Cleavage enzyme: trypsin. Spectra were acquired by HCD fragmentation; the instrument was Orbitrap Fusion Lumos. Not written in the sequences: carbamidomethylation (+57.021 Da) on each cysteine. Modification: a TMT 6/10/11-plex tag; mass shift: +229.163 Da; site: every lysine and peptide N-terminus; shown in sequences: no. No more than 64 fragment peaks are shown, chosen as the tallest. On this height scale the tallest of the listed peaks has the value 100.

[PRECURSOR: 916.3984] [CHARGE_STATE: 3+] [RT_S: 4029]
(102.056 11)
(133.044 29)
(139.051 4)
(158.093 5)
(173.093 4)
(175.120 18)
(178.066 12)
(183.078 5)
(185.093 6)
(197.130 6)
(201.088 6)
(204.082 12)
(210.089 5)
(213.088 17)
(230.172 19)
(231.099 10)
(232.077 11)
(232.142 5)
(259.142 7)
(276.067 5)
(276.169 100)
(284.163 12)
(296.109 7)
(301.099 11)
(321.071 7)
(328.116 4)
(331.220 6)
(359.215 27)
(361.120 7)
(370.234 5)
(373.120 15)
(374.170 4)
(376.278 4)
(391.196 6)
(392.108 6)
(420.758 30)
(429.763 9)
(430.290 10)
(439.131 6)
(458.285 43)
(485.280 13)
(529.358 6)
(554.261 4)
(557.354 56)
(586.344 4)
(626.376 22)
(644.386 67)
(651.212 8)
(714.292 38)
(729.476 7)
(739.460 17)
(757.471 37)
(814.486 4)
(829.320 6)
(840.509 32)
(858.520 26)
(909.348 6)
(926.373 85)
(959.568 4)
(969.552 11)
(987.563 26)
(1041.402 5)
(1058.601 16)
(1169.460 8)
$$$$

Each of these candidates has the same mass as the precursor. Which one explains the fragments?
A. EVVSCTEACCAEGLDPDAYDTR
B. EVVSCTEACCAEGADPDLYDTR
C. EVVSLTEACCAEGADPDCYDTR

C
Tally of matched b and y ions: 8 for A, 8 for B and 17 for C.

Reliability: 99%
Annotated peaks: E immonium (102.056) | C(cam) immonium (133.044) | y1-NH3 (158.093) | int EA-CO (173.093) | y1 (175.120) | int EA-H2O (183.078) | int DP-CO (185.093) | int EA (201.088) | int AC-CO (204.082) | int DP (213.088) | whole tag (230.172) | int TE (231.099) | int AC (232.077) | y2-NH3 (259.142) | int DC (276.067) | y2 (276.169) | int CC (321.071) | int DPD (328.116) | a1 (331.220) | b1 (359.215) | int EAC (361.120) | int PDC (373.120) | y3-NH3 (374.170) | y3 (391.196) | int ACC (392.108) | a2 (430.290) | int DCY (439.131) | b2 (458.285) | a3 (529.358) | y4 (554.261) | b3 (557.354) | b4-H2O (626.376) | b4 (644.386) | int PDCYD (651.212) | y5 (714.292) | a5 (729.476) | b5-H2O (739.460) | b5 (757.471) | y6 (829.320) | b6-H2O (840.509) | b6 (858.520) | y7-NH3 (909.348) | y7 (926.373) | a7 (959.568) | b7-H2O (969.552) | b7 (987.563) | y8 (1041.402) | b8 (1058.601) | y10 (1169.460)